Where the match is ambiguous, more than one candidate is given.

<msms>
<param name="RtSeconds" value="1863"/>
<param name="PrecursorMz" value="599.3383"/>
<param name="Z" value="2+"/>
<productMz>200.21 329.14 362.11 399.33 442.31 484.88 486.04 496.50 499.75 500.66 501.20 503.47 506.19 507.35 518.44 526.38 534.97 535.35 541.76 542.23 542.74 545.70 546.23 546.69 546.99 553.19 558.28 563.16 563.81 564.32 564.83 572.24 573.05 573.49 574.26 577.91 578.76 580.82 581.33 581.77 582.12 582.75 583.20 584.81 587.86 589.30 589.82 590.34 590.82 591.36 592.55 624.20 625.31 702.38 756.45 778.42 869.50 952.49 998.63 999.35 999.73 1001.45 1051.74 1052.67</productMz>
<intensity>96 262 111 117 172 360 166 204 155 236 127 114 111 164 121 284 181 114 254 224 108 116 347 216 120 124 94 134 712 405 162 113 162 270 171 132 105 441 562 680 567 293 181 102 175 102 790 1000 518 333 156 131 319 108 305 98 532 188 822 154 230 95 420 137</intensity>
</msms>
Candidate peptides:
1. AKELMEHLVK	confident
PTMs: none; Chemical formula: C53H92N14O15S; Theoretical neutral mass: 1196.6587 Da; Share of listed intensity explained: 35%; Bond coverage: 8 of 9; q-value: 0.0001; Measured neutral mass: 1196.662 Da; Order not fixed by the main ion series: H7-L8
Annotated peaks: [(590.34, "p-H2O 2+"), (998.63, "y8"), (563.81, "y9 2+"), (869.50, "y7"), (1051.74, "b9"), (625.31, "y5"), (756.45, "y6"), (573.49, "b5"), (329.14, "b3"), (496.50, "y4"), (952.49, "b8"), (442.31, "b4"), (499.75, "y8 2+"), (1052.67, "b9 isotope"), (702.38, "b6"), (200.21, "b2")]

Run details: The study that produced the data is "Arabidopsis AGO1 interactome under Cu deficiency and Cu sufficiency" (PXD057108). The sample under study is from Arabidopsis thaliana. Experimental condition: strain: Col-0; material: seedlings; time: 12 days growth; extract: Strep-Tactin affinity purification of TST-AGO1 complexes. Proteins were proteolysed with trypsin. Spectra from Orbitrap Fusion, fragmentation method CID. Expect fragment mass errors of up to 0.5 m/z.